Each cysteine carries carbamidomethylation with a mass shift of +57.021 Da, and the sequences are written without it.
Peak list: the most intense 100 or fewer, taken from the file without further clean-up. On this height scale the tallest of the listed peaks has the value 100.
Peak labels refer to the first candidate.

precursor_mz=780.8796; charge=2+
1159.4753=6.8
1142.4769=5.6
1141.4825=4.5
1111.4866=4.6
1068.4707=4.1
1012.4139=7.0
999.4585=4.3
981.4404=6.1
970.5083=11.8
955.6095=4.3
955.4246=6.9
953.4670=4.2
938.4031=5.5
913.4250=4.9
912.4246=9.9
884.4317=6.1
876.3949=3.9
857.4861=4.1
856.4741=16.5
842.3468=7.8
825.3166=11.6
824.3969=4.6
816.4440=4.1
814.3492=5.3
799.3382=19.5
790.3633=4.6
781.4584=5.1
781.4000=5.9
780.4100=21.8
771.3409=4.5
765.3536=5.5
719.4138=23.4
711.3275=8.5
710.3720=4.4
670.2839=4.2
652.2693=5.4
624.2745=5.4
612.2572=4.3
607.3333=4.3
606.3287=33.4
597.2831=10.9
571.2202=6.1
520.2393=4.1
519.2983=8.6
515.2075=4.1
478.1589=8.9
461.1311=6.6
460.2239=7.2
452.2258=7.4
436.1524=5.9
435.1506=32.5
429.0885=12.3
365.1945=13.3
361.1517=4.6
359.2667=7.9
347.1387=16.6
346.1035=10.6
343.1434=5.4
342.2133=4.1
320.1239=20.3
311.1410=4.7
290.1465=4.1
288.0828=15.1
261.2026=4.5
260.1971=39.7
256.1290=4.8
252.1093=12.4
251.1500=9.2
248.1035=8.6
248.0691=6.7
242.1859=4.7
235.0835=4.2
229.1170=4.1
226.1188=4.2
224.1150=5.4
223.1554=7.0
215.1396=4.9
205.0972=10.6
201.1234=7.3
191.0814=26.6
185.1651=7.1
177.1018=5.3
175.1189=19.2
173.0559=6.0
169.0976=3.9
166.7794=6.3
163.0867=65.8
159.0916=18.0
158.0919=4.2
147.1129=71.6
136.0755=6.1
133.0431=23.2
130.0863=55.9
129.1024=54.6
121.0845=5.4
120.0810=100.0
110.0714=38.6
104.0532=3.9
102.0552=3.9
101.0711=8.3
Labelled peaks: 147.1129 y1 +K, 260.1971 y2 +I, 359.2667 y3 +V, 519.2983 y4 +C, 606.3287 y5 +S, 719.4138 y6 +I, 856.4741 y7 +H, 970.5083 y8 +N, 191.0814 b1 +[Carbamyl]-F, 248.1035 b2 +G, 478.1589 b4 +DD, 842.3468 b7 +LNH, 955.4246 b8 +I, 129.1024 y1-H2O, 130.0863 y1-NH3, 242.1859 y2-H2O, 825.3166 b7-NH3, 938.4031 b8-NH3, 163.0867 a1, 814.3492 a7, 173.0559 int. GD, 201.1234 int. IS, 223.1554 int. HI-CO, 224.1150 int. NH-CO, 229.1170 int. DL, 248.0691 int. SC, 251.1500 int. HI, 252.1093 int. NH, 288.0828 int. GDD, 343.1434 int. ISC-H2O, 347.1387 int. SCV, 361.1517 int. ISC, 365.1945 int. LNH, 452.2258 int. NHIS, 460.2239 int. ISCV, 110.0714 imm. H, 120.0810 imm. F, 133.0431 imm. C(cam), 121.0845 imm. F iso1, 261.2026 y2 iso1, 607.3333 y5 iso1
Rank 1: [Carbamyl]-FGDDLNHISCVIK
Confidence in the match: 99%
Formula: C67H105N19O22S
Calculated mass: 1559.7402 Da
Precursor mass error: +2.8 ppm
Matched intensity: 64%
From protein: BPTF-associated chromatin complex component 1 (BACC1, Q8IXM2)
Taxon: Homo sapiens
Neutral mass: 1559.745 Da
Order not fixed by the main ion series: none

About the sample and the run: The biological source of the sample is Homo sapiens. Recorded for this sample: clinical group: histologically normal; time: adult; material: CD4+ T cells; extract: basic reversed-phase peptide fractionation; method: basic reversed-phase fractionation, LTQ Orbitrap Velos; fraction: 12. Protease for the digest: trypsin. Precursors were fragmented using HCD.